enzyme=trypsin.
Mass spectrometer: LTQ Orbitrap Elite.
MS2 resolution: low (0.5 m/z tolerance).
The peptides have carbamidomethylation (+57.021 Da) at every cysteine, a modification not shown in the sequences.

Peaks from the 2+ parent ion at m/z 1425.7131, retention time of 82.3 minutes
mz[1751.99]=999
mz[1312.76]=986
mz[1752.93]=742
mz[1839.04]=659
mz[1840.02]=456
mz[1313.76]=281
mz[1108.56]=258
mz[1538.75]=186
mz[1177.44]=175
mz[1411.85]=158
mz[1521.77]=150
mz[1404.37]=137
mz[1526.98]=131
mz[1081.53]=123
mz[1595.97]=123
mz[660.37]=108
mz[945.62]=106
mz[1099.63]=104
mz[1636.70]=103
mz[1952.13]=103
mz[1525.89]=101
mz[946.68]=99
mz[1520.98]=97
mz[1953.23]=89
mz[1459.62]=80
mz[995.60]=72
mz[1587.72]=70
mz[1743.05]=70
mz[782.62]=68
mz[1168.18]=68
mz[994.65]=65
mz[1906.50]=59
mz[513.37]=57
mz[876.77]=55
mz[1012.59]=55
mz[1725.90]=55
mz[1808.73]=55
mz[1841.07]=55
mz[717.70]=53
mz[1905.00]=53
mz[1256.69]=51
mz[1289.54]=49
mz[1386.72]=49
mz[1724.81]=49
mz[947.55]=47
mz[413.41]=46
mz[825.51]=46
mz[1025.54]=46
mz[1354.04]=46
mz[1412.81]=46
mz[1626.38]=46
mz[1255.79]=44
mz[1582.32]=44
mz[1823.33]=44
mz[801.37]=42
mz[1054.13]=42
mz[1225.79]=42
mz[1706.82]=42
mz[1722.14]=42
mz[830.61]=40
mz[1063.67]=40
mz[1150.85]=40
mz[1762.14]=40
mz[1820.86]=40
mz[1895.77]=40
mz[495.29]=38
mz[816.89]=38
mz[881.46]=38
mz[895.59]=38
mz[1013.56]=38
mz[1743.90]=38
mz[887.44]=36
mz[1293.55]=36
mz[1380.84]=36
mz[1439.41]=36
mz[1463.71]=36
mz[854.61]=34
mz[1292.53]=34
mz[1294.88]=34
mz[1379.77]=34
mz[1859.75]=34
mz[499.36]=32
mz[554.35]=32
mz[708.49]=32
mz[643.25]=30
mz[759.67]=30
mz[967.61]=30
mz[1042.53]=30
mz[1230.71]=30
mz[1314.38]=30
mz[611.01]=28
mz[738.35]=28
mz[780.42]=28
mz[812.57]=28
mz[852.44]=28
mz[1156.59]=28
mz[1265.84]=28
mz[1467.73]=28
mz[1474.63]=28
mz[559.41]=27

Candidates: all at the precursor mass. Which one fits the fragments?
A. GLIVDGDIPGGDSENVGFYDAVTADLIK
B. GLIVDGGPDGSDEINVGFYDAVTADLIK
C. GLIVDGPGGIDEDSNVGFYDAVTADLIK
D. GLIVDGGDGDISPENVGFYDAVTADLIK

Answer: D
The matched b and y ions number 16 for A, 17 for B, 18 for C and 21 for D.

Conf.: good, 90%
Marked peaks:
559.41 → y_5
660.37 → y_6
759.67 → y_7
812.57 → y_8-H2O
830.61 → y_8
881.46 → b_10-H2O
945.62 → y_9
994.65 → b_11-H2O
1012.59 → b_11
1013.56 → b_11 13C
1081.53 → b_12-H2O
1099.63 → b_12
1108.56 → y_10
1177.44 → y_23^2
1255.79 → y_11
1312.76 → y_12
1313.76 → y_12 13C
1411.85 → y_13
1412.81 → y_13 13C
1521.77 → b_16-NH3
1525.89 → y_14
1538.75 → b_16
1595.97 → b_17
1724.81 → b_18-H2O
1743.05 → b_18
1743.90 → b_18 13C
1751.99 → y_16
1752.93 → y_16 13C
1839.04 → y_17
1840.02 → y_17 13C
1952.13 → y_18
1953.23 → y_18 13C